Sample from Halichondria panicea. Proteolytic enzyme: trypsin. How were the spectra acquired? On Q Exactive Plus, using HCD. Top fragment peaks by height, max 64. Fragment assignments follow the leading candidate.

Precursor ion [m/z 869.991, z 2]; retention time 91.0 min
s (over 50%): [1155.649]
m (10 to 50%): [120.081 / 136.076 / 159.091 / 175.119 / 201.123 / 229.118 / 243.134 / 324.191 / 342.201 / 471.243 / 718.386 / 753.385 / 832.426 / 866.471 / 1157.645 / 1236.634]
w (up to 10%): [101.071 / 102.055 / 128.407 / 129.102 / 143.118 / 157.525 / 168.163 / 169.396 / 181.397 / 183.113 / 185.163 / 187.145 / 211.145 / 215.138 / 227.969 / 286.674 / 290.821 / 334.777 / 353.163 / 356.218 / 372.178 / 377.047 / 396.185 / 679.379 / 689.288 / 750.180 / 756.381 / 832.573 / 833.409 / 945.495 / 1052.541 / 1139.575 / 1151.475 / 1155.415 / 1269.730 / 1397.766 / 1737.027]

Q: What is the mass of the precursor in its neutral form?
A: Neutral mass = 2 × (m/z − 1.00728) = 1737.967 Da.

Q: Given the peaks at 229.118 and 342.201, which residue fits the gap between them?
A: The two peaks differ by 113.083; this matches leucine or isoleucine (L/I), residue mass 113.084.

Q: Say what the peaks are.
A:
mz,ion
175.119,y1
718.386,y6
832.426,y7
1155.649,y10
1397.766,y12
229.118,b2
342.201,b3
471.243,b4
324.191,b3-H2O
102.055,a1
201.123,a2
211.145,int(LP)
215.138,int(IE-CO)
243.134,int(IE)
356.218,int(IEL)
120.081,immonium F

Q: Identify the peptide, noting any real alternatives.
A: EVIELPLLNPELFGR 0.99

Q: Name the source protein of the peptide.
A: 26S proteasome regulatory subunit 10B (A0A3S8NV04), residues 151 to 165.